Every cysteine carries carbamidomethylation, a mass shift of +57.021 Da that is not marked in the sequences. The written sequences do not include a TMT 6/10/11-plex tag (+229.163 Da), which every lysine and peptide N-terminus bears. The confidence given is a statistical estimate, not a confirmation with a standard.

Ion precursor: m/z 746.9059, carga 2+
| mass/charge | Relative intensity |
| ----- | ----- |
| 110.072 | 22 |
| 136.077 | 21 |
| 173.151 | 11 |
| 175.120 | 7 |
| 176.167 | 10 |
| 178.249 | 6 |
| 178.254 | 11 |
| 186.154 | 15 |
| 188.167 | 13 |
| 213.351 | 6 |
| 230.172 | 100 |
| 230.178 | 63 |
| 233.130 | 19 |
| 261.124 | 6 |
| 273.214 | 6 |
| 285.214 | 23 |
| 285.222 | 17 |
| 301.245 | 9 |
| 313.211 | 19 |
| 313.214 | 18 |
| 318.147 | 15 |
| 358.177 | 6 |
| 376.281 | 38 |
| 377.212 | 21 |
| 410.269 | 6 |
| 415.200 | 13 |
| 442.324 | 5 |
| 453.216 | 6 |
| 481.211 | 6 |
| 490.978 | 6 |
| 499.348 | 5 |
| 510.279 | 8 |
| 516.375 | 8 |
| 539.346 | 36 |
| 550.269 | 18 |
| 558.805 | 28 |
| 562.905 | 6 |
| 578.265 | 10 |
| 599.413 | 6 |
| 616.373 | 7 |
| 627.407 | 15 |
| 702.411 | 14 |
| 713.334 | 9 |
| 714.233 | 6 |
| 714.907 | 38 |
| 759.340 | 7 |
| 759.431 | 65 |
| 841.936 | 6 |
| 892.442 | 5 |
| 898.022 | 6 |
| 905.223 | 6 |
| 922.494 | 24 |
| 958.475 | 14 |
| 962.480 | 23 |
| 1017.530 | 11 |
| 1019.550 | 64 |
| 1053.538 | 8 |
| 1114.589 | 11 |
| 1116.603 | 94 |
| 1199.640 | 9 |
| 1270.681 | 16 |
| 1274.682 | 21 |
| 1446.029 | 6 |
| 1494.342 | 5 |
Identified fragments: y1 +K (376.281) | y2 +Y (539.346) | y3 +Y (702.411) | y4 +G (759.431) | y5 +Y (922.494) | y6 +P (1019.550) | y6^2 (510.279) | y7 +P (1116.603) | y7^2 (558.805) | b1 +M[Oxidation] (377.212) | b7-CH4SO (1053.538) | parent-CH4SO^2 (714.907) | int(PYG) (318.147) | int(PPY) (358.177) | int(PPYG) (415.200) | int(PYGY) (481.211) | int(PPYGY) (578.265) | imm Y (136.077) | cleaved tag (230.172)
Suggested sequence: M[Oxidation]PPYGYYK
Match probability: 99%
Modifications: oxidation on M1; Chemical formula: C66[13C]8H107N11[15N]2O17S; Calculated mass: 1491.7838 Da; Precursor mass error: +9.0 ppm; Share of listed intensity explained: 53%; Source protein: Reductive dehalogenase (Dhaf_0711, B8FVY9); Residues: 213-220; Species: Desulfitobacterium hafniense

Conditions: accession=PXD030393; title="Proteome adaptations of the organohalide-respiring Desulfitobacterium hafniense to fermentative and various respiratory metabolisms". Organism of origin: Desulfitobacterium hafniense DCB-2. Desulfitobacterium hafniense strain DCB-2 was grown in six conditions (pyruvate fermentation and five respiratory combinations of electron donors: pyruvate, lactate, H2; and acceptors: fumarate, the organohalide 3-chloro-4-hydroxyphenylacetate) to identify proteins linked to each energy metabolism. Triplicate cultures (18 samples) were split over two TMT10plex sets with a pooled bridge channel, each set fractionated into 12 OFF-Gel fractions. Conditions of this sample: strain: DCB-2; material: cells; extract: OFF-Gel peptide fraction; fraction: 12. The digestion used trypsin. Instrument: Orbitrap Fusion Lumos, HCD.